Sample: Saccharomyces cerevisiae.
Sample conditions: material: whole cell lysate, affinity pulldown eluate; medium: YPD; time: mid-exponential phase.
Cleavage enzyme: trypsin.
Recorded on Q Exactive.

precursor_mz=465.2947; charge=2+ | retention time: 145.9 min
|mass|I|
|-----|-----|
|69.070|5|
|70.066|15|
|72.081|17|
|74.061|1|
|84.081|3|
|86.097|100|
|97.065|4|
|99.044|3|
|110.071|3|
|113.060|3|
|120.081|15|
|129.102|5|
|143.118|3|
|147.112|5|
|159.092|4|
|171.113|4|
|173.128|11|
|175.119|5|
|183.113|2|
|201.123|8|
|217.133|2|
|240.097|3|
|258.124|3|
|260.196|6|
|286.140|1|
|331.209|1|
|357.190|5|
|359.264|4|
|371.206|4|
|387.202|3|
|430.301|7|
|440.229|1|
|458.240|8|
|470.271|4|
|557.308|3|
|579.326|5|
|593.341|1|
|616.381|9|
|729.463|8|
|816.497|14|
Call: ISLWAVLK
Reliability: 0.99
Elemental formula: C46H76N10O10 | Theoretical neutral mass: 928.5746 Da | Error: +0.3 ppm | Share of listed intensity explained: 76% | Cleavages seen: 7 of 7 | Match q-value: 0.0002 | Source protein: Oxysterol-binding protein homolog 2 (OSH2, Q12451) | Species: Saccharomyces cerevisiae | Neutral mass: 928.575 Da | Order taken from the database: none
Peak identities:
86.097 immonium L/I
72.081 immonium V
816.497 y7
173.128 a2
616.381 y5
201.123 b2
458.240 int(SLWA)
729.463 y6
430.301 y4
260.196 y2
147.112 y1
357.190 int(WAV)
129.102 y1-H2O
159.092 immonium W
371.206 int(LWA)
171.113 int(AV)
359.264 y3
387.202 int(SLW)
143.118 int(AV-CO)
84.081 immonium K-NH3
258.124 int(WA)
183.113 b2-H2O